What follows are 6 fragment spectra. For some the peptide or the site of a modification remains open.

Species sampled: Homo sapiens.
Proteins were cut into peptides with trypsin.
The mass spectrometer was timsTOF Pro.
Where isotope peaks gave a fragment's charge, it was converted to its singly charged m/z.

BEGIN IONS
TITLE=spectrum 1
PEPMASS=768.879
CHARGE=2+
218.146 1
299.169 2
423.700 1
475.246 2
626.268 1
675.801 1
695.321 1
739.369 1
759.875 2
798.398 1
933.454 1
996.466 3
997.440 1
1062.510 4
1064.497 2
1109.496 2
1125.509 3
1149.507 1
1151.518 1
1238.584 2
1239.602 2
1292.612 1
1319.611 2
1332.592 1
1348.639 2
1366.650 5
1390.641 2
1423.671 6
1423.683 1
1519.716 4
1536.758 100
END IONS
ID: no peptide assigned

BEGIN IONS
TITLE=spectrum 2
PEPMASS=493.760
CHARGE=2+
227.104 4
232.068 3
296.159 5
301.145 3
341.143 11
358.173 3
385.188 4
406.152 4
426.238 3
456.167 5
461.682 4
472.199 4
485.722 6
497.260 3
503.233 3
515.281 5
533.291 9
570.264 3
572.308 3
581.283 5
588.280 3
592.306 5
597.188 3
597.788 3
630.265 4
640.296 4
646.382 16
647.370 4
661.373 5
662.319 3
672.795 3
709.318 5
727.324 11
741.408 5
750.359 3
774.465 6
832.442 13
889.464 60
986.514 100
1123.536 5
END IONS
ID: PGGEIDASLK
Confidence: 99%
Annotated peaks:
533.291	y5
646.382	y6
832.442	y8
889.464	y9
341.143	b4
640.296	b7
727.324	b8
515.281	y5-H2O
709.318	b8-H2O
986.514	prec

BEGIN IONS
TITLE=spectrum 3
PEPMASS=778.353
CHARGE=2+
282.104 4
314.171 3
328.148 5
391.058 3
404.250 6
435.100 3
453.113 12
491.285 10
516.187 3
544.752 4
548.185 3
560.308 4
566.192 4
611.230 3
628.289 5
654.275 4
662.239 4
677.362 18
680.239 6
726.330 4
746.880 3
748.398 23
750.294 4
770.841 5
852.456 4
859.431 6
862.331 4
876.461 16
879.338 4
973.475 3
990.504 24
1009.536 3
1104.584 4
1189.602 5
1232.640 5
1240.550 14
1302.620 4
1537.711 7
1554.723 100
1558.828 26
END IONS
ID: C[Cysteinyl]TELNQAWSSLGK
Confidence: 85%
Other contenders: something else (15%)
Annotated peaks:
404.250	y4
491.285	y5
677.362	y6
748.398	y7
876.461	y8
990.504	y9
1232.640	y11
453.113	b3
566.192	b4
680.239	b5
879.338	b7
859.431	y8-NH3
973.475	y9-NH3
435.100	b3-H2O
548.185	b4-H2O
662.239	b5-H2O

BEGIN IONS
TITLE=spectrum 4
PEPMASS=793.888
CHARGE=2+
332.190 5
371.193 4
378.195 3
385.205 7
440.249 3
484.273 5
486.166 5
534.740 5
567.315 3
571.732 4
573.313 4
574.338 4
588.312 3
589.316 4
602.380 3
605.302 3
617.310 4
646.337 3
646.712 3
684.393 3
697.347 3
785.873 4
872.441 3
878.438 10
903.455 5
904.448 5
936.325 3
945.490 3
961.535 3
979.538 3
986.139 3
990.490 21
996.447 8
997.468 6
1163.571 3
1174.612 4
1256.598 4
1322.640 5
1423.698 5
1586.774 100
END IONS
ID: YTLNVLEDLGDGQK with a sodium ion in place of a proton (+21.982 Da) (unlocalised)
Confidence: 40%
Other contenders: something else (60%)
Annotated peaks:
332.190	y3
996.447	y9
1322.640	y12
1423.698	y13
573.313	b5-H2O
1586.774	prec

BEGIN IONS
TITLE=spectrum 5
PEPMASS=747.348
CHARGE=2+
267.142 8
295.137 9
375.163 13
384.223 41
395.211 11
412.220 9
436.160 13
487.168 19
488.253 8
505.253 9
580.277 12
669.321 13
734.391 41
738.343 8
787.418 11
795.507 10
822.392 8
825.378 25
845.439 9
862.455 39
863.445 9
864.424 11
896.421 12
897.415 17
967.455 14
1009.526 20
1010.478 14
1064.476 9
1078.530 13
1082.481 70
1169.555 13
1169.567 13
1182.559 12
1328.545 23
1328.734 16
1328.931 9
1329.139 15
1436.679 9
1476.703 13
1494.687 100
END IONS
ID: GPSAVDAAFSWEEK
Confidence: 90%
Annotated peaks:
825.378	y6
896.421	y7
967.455	y8
1082.481	y9
1436.679	y13
412.220	b5
669.321	b8
1064.476	y9-H2O
295.137	b4-H2O
580.277	b7-H2O
384.223	a5
738.343	prec-H2O++

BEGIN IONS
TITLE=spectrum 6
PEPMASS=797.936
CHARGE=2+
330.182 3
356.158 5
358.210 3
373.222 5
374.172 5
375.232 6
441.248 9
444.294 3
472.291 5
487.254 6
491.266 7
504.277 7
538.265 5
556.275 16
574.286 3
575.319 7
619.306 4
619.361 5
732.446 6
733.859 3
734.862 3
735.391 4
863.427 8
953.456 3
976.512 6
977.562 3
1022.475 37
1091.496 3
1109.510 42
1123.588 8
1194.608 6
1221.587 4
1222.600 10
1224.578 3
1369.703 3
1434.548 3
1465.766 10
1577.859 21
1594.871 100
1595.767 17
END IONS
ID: KPFVFLMIEQNTK
Confidence: 85%
Other contenders: something else (15%)
Annotated peaks:
619.306	y5
863.427	y7
976.512	y8
1123.588	y9
1369.703	y11
373.222	b3
472.291	b4
619.361	b5
732.446	b6
358.210	b6-NH3++
444.294	a4
1594.871	prec